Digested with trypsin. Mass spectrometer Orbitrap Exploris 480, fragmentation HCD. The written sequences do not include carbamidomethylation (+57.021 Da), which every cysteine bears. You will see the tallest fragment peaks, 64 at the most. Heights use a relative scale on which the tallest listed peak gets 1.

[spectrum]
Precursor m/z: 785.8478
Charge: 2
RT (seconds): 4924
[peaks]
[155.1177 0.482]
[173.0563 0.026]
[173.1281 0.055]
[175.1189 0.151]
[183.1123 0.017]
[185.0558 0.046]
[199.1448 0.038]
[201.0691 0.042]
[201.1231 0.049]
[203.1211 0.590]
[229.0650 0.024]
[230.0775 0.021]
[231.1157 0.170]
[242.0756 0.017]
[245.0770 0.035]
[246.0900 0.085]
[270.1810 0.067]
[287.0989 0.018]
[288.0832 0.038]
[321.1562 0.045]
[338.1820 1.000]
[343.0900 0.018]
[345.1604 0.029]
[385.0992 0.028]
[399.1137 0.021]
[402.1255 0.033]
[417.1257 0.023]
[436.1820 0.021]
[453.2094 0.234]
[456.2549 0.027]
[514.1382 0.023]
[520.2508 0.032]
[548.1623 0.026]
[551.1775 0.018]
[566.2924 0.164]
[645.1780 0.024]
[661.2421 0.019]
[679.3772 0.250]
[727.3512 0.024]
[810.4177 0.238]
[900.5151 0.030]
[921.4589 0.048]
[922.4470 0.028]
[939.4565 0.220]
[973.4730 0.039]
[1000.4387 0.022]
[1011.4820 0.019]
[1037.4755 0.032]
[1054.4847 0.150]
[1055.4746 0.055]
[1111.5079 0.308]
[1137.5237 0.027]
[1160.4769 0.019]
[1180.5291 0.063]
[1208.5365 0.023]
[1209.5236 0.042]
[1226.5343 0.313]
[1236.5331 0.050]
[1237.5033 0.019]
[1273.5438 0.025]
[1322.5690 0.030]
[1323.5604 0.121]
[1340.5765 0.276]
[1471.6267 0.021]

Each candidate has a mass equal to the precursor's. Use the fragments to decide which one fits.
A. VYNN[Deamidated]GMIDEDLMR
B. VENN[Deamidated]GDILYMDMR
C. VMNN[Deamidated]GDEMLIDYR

Candidate C, VMNN[Deamidated]GDEMLIDYR.

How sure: 99%
Matched peaks: 173.0563 internal-N[Deamidated]G; 175.1189 y1; 203.1211 a2; 230.0775 internal-NN[Deamidated]; 231.1157 b2; 245.0770 internal-DE; 246.0900 internal-MN; 287.0989 internal-NN[Deamidated]G; 288.0832 internal-N[Deamidated]GD; 321.1562 y2-17; 338.1820 y2; 345.1604 b3; 402.1255 internal-NN[Deamidated]GD; 417.1257 internal-N[Deamidated]GDE; 436.1820 y3-17; 453.2094 y3; 566.2924 y4; 679.3772 y5; 810.4177 y6; 939.4565 y7; 1054.4847 y8; 1111.5079 y9; 1226.5343 y10; 1322.5690 y11-18; 1323.5604 y11-17; 1340.5765 y11; 1471.6267 y12